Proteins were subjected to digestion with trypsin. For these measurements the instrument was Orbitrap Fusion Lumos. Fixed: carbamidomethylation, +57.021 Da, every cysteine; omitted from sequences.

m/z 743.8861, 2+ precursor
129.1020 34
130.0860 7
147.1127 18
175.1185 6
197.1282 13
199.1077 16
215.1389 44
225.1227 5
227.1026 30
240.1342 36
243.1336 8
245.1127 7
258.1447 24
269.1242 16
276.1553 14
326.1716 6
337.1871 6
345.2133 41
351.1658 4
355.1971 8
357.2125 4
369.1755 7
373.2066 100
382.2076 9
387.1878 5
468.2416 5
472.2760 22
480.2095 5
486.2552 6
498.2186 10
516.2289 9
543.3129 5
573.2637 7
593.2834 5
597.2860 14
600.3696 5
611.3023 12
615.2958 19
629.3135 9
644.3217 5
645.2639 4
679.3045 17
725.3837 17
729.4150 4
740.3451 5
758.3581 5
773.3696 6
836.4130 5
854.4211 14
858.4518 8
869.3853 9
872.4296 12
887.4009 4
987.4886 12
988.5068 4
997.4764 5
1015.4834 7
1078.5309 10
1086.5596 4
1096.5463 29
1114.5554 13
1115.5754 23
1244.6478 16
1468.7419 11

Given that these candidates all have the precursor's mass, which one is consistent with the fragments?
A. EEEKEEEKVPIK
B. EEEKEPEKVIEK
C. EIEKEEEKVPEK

C fits best. b and y ions matched to peaks: 3 for A, 4 for B and 16 for C.

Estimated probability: 0.99
Interpreted peaks:
129.1020: y1-H2O
130.0860: y1-NH3
147.1127: y1
197.1282: internal VP
199.1077: internal PE-CO
215.1389: a2
225.1227: b2-H2O
227.1026: internal PE
243.1336: b2
258.1447: y2-H2O
276.1553: y2
326.1716: internal VPE
355.1971: y3-H2O
357.2125: internal EKV
369.1755: internal EKE-H2O
373.2066: y3
387.1878: internal EKE
472.2760: y4
486.2552: internal EEKV
516.2289: internal EKEE
600.3696: y5
611.3023: b5-H2O
629.3135: b5
729.4150: y6
740.3451: b6-H2O
758.3581: b6
858.4518: y7
869.3853: b7-H2O
887.4009: b7
987.4886: y8
997.4764: b8-H2O
1015.4834: b8
1086.5596: a9
1096.5463: b9-H2O
1114.5554: b9
1115.5754: y9
1244.6478: y10